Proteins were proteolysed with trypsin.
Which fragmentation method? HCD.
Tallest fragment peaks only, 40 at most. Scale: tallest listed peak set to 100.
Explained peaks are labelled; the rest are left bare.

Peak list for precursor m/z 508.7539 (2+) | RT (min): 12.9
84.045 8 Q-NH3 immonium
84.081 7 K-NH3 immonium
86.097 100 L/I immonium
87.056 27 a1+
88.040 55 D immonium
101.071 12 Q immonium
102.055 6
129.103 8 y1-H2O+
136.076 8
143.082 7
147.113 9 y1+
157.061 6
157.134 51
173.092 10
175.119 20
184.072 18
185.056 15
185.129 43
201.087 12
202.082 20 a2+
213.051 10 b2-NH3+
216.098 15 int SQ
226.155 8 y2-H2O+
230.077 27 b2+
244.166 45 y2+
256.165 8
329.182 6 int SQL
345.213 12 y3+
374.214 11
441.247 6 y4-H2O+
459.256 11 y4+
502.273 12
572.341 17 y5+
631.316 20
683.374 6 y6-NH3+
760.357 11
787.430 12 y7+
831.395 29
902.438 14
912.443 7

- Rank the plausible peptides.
  NDSQLNTPK (confidence 0.99)
Another precursor seems to contribute: LAAEEQAQR, charge 2, m/z 508.26; its peaks: y1+ at 175.119, b2+ at 185.129, b3+ at 256.165, y3+ at 374.214, y4+ at 502.273, y5+ at 631.316, y6+ at 760.357, y7+ at 831.395, y8+ at 902.438